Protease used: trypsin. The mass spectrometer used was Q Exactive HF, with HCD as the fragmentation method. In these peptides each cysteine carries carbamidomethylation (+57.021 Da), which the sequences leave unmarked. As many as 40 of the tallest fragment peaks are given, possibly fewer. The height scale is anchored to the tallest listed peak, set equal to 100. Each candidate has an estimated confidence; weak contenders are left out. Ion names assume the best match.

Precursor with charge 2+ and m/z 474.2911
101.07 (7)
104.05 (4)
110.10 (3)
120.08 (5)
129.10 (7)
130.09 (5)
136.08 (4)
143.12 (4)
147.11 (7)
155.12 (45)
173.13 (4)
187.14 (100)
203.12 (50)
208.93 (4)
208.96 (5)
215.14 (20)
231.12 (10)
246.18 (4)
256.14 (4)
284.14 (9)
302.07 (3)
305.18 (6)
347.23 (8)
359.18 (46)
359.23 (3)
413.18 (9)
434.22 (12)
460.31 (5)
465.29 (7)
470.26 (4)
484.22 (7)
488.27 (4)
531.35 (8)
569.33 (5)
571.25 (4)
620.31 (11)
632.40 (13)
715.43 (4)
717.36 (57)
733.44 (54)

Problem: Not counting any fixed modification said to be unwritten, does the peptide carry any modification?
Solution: Modifications to report: none.

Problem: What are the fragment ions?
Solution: y1 +K 147.11 | y2 +V 246.18 | y3 +T 347.23 | y4 +L 460.31 | y5 +A 531.35 | y6 +T 632.40 | y7 +T 733.44 | b2 +TL 215.14 | b5 +TTA 488.27 | y1-H2O 129.10 | y1-NH3 130.09 | y7-H2O 715.43 | b5-H2O 470.26 | a2 187.14 | prec-H2O²⁺ 465.29

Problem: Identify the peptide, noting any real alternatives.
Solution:
- TLTTALTVK, probability 99%
Apparently also in the isolation window: VMPWEASK/2 at m/z 474.24, with b2 231.12 | y3 305.18 | y4 434.22 | y5 620.31 | y6 717.36